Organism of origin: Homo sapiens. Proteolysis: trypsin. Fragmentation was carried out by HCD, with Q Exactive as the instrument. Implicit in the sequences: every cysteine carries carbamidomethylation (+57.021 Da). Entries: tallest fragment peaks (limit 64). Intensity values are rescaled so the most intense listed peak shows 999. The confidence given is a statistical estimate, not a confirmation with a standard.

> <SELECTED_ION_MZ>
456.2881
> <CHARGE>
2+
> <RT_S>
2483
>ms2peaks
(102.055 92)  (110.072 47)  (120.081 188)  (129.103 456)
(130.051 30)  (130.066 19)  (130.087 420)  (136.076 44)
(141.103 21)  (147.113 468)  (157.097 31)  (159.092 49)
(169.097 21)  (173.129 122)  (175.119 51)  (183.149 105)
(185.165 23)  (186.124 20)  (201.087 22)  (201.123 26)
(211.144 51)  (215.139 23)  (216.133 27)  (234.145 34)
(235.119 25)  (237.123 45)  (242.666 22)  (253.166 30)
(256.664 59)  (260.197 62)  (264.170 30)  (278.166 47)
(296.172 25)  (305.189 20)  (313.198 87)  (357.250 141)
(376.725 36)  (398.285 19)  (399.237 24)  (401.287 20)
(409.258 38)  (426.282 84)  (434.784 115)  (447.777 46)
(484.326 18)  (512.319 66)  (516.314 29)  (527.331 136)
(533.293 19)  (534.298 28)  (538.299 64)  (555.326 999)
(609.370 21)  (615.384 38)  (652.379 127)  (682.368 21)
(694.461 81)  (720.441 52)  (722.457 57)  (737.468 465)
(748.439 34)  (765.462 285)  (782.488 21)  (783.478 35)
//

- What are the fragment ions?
  y1 +K at 147.11, y2 +L at 260.20, y3 +P at 357.25, b1 +(carb)-L at 157.10, b2 +R at 313.20, b3 +L at 426.28, b4 +E at 555.33, b4(2+) at 278.17, b5 +P at 652.38, b6 +L at 765.46, y1-NH3 at 130.09, y6-H2O at 737.47, b2-NH3 at 296.17, b3-NH3 at 409.26, b4-NH3 at 538.30, b6-NH3 at 748.44, a1 at 129.10, a3 at 398.29, a4 at 527.33, prec-NH3(2+) at 447.78, int(PL-CO) at 183.15, int(PL) at 211.14, int(RLE) at 399.24, immonium E at 102.06

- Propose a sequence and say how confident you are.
  (carb)-LRLEPLK
Conf.: fairly confident, 85%